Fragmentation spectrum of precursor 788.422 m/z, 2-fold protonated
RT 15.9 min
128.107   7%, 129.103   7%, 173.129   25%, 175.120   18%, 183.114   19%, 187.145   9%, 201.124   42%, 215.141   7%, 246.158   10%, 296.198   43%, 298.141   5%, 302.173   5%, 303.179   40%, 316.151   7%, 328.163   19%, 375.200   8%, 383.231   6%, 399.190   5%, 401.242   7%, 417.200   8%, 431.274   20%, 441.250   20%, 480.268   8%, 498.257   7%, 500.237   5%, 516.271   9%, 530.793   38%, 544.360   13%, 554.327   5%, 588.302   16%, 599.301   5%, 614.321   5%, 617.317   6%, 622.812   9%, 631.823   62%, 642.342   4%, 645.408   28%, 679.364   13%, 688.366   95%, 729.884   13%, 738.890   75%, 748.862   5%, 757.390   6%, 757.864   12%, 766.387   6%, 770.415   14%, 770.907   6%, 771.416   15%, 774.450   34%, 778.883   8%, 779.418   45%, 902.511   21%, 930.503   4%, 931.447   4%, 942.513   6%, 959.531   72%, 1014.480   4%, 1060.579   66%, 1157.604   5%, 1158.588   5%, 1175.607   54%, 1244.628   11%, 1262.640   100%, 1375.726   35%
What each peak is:
  173.129 a2
  175.120 y1
  183.114 b2-18
  187.145 internal TL-28
  201.124 b2
  215.141 internal TL
  246.158 y2
  296.198 b3-18
  298.141 internal LSD-18
  302.173 internal TLS
  303.179 y3
  316.151 internal LSD
  383.231 b4-18
  401.242 b4
  417.200 internal TLSD
  431.274 y4
  480.268 y9^2+
  498.257 b5-18
  516.271 b5
  530.793 y10^2+
  544.360 y5
  588.302 y11^2+
  599.301 b6-18
  617.317 b6
  622.812 y12-18^2+
  631.823 y12^2+
  645.408 y6
  679.364 y13-18^2+
  688.366 y13^2+
  729.884 y14-18^2+
  738.890 y14^2+
  774.450 y7
  779.418 parent-18^2+
  902.511 y8
  931.447 b9
  942.513 y9-17
  959.531 y9
  1014.480 b10-18
  1060.579 y10
  1157.604 y11-18
  1158.588 y11-17
  1175.607 y11
  1244.628 y12-18
  1262.640 y12
  1375.726 y13
Candidates:
#1 VTLSDTGQETLKGAR (confidence 99%)
Chemical formula: C65H114N20O25
Explained intensity: 88%
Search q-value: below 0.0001
Protein match: Glucose-1-phosphate cytidylyl-transferase (DVU_0072, Q72FZ1)
Protein positions: 96-110
Organism: Nitratidesulfovibrio vulgaris

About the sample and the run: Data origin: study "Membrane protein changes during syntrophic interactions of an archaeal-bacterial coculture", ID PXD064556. The study's record names Nitratidesulfovibrio vulgaris str. Hildenborough and Methanococcus maripaludis S2. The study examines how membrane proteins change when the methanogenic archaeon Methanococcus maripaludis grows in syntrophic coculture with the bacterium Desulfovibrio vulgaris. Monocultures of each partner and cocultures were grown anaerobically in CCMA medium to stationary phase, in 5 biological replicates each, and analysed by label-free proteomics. Proteolysis was carried out with trypsin. For these measurements the instrument was Orbitrap Exploris 480 and fragmentation was done by HCD.